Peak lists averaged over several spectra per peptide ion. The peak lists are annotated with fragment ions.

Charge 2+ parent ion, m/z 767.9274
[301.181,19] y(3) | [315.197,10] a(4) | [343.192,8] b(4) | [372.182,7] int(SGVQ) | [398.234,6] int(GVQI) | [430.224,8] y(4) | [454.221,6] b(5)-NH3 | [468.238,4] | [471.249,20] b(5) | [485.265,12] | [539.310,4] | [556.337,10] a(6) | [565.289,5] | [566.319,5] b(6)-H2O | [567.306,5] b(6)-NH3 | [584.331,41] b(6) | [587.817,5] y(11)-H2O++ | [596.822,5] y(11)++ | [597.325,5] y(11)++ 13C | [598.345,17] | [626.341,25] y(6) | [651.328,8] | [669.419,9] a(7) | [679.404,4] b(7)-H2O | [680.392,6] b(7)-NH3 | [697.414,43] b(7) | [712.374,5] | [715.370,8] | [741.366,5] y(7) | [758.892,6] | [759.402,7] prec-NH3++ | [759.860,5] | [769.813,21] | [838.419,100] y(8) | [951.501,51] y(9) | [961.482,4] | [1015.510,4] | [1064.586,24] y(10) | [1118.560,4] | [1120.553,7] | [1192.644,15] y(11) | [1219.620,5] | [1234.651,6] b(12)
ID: VSGVQILPDPVEPGK, 0.99
Calculated monoisotopic mass: 1533.8403 Da | Intensity explained: 79% | Cleavages seen: 8 of 14 | Residues the ladder does not order: V1-V4, P10-V11, P13-K15

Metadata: Material from Zea mays was analysed. Spectra were acquired by CID fragmentation.